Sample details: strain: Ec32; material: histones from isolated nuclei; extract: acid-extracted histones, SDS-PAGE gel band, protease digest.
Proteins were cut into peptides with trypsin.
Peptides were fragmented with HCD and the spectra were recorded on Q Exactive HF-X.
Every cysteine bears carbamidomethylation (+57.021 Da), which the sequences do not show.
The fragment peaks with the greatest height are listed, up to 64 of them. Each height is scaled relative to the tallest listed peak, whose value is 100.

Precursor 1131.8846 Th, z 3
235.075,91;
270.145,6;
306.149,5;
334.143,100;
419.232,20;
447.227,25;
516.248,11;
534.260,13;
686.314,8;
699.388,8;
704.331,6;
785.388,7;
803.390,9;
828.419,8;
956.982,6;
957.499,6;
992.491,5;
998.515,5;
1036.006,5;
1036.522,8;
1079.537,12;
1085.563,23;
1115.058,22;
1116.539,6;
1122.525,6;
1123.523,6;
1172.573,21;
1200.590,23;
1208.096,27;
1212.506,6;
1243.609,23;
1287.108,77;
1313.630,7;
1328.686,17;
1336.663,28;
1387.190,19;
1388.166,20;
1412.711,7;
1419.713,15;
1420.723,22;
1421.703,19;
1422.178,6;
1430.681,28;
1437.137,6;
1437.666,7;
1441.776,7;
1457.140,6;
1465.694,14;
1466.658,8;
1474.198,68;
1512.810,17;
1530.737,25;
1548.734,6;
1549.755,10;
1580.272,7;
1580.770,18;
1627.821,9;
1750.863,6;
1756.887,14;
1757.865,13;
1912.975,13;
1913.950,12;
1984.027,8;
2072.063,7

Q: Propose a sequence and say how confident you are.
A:
  SM[Oxidation]VISSTVSAADASSAGVEDALKDSGLEYTFIR | 99%

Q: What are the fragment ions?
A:
m/z 235.075: b2
m/z 270.145: b3-CH4SO
m/z 306.149: a3
m/z 334.143: b3
m/z 419.232: a4
m/z 447.227: b4
m/z 516.248: b5-H2O
m/z 534.260: b5
m/z 699.388: y5
m/z 704.331: b7-H2O
m/z 803.390: b8-H2O
m/z 828.419: y6
m/z 956.982: y17++
m/z 992.491: y18++
m/z 998.515: y8
m/z 1036.006: y19++
m/z 1079.537: y20++
m/z 1085.563: y9
m/z 1115.058: y21++
m/z 1172.573: y22++
m/z 1200.590: y10
m/z 1208.096: y23++
m/z 1243.609: y24++
m/z 1287.108: y25++
m/z 1328.686: y11
m/z 1336.663: y26++
m/z 1387.190: y27++
m/z 1421.703: y28-H2O++
m/z 1422.178: y28-NH3++
m/z 1430.681: y28++
m/z 1441.776: y12
m/z 1465.694: y29-NH3++
m/z 1474.198: y29++
m/z 1512.810: y13
m/z 1530.737: y30++
m/z 1580.272: y31++
m/z 1580.770: y31++ isotope
m/z 1627.821: y14
m/z 1756.887: y15
m/z 1912.975: y17
m/z 1984.027: y18

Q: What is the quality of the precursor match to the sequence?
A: Computed m/z 1131.8837, giving +0.8 ppm error.